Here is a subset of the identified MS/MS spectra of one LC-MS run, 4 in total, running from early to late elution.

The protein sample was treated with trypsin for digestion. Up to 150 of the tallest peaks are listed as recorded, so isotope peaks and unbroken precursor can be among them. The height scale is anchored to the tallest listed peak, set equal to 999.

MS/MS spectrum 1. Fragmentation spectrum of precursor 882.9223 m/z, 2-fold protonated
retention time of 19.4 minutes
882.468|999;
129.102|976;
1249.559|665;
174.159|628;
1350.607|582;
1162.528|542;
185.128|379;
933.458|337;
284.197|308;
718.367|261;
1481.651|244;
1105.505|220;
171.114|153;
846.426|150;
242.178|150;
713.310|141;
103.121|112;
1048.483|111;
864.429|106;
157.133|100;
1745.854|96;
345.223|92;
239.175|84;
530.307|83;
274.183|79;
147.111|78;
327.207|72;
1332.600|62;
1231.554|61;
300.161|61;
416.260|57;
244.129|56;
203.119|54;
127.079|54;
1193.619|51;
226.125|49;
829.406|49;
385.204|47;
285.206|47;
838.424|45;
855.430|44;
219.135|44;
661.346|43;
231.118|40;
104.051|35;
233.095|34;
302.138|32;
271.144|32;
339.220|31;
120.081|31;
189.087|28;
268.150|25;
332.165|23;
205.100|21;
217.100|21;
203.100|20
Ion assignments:
104.051: immonium M
157.133: a2
171.114: internal AV
185.128: b2
189.087: internal TS
205.100: internal MT-CO
231.118: internal VM
233.095: internal MT
284.197: b3
332.165: internal VMT
345.223: y3
416.260: y4
530.307: y5
661.346: y6
718.367: y7
829.406: y8-NH3
846.426: y8
933.458: y9
1048.483: y10
1105.505: y11
1162.528: y12
1231.554: y13-H2O
1249.559: y13
1332.600: y14-H2O
1350.607: y14
1481.651: y15
Rank 1: IAVMTSGGDSQGMNAAVR (firm, 99%)

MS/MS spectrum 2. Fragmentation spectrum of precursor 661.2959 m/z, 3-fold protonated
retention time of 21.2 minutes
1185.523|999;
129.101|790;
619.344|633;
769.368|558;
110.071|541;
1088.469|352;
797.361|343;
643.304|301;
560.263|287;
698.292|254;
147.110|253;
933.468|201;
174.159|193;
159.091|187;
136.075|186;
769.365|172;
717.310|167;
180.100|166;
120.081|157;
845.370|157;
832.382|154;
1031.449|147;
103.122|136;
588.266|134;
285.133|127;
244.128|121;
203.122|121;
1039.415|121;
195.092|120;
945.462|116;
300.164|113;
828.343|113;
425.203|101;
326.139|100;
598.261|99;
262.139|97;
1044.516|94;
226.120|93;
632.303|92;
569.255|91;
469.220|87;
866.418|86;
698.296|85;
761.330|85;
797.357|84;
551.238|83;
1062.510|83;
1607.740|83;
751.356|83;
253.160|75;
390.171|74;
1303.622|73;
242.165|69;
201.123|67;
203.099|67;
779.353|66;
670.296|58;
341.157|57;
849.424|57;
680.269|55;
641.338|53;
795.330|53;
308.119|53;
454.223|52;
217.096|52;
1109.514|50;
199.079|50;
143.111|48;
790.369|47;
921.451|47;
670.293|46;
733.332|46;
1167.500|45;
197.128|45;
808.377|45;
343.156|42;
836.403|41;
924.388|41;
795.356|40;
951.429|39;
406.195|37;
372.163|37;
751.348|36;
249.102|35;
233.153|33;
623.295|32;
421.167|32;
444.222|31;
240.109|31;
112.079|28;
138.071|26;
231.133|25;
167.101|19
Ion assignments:
110.071: immonium H
129.101: y1-H2O
136.075: immonium Y
159.091: immonium W
244.128: y2-H2O
262.139: y2
308.119: b3-H2O
425.203: y3
454.223: b4
469.220: internal PGWQ
551.238: b5-H2O
569.255: b5
588.266: y4
598.261: internal PGWQE
670.296: a6
698.292: b6
717.310: y5
761.330: internal PGWQEY
769.368: a7
797.361: b7
828.343: y6-NH3
845.370: y6
951.429: b9
1031.449: y7
1088.469: y8
1167.500: y9-H2O
1185.523: y9
Rank 1: HGMKDEVPGWQEYYDK (firm, 99%)

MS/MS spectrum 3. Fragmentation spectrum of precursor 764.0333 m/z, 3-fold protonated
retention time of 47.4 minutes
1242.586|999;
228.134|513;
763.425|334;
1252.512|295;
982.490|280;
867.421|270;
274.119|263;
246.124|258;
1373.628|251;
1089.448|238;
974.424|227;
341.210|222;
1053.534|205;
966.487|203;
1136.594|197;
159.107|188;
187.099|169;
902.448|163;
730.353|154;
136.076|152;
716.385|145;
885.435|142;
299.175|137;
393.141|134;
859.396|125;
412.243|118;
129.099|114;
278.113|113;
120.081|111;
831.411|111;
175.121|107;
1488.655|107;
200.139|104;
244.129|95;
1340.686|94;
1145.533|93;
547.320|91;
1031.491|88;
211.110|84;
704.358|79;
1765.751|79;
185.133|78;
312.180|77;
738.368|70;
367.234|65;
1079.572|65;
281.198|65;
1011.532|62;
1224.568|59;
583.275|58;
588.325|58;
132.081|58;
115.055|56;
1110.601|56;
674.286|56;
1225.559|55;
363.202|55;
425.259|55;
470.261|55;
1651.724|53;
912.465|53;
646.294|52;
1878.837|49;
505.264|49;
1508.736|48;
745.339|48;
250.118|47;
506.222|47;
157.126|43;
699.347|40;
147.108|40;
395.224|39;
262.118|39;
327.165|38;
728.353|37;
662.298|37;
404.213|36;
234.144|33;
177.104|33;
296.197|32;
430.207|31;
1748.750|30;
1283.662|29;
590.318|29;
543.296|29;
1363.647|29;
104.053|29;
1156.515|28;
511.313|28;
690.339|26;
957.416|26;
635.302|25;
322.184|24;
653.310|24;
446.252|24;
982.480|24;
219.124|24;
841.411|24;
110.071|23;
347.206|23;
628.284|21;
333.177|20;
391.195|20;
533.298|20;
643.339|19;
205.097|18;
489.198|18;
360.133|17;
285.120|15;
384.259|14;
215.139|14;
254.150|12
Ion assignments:
104.053: immonium M
110.071: immonium H
136.076: immonium Y
175.121: y1
200.139: a2
211.110: b2-NH3
228.134: b2
312.180: y2
391.195: internal INY
393.141: internal NYD
425.259: y3
506.222: internal INYD
588.325: y4
716.385: y5
831.411: y6
902.448: y7
1031.491: y8
1145.533: y9
1224.568: y10-H2O
1242.586: y10
1373.628: y11
1488.655: y12
1651.724: y13
1765.751: y14
1878.837: y15
Rank 1: INLAINYDMPNEADQYLHR (firm, 99%)

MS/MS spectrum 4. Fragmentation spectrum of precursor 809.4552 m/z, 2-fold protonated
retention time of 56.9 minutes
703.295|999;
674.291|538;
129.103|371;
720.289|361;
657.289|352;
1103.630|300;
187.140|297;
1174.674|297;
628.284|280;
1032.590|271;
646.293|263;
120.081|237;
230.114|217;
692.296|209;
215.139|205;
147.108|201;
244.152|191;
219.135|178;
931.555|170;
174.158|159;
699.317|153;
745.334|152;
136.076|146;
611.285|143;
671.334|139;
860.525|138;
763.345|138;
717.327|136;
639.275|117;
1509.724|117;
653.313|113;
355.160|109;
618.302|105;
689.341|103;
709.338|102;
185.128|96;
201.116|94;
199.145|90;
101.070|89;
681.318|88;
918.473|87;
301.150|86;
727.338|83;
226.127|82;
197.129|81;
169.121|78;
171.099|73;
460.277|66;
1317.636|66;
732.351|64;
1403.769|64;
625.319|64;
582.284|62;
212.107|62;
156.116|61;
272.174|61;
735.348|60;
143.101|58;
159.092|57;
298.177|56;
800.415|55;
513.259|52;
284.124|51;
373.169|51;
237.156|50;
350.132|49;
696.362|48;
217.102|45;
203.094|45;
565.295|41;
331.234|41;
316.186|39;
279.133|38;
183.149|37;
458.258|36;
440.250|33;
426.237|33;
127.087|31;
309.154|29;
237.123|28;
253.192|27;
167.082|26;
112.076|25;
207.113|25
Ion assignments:
101.070: immonium Q
129.103: y1-H2O
197.129: b2-H2O
215.139: b2
298.177: b3-H2O
316.186: b3
331.234: y3
426.237: b4-H2O
460.277: y4
931.555: y9
1032.590: y10
1103.630: y11
1174.674: y12
1403.769: y14
Rank 1: TLTQAATASSLLEALK (firm, 99%)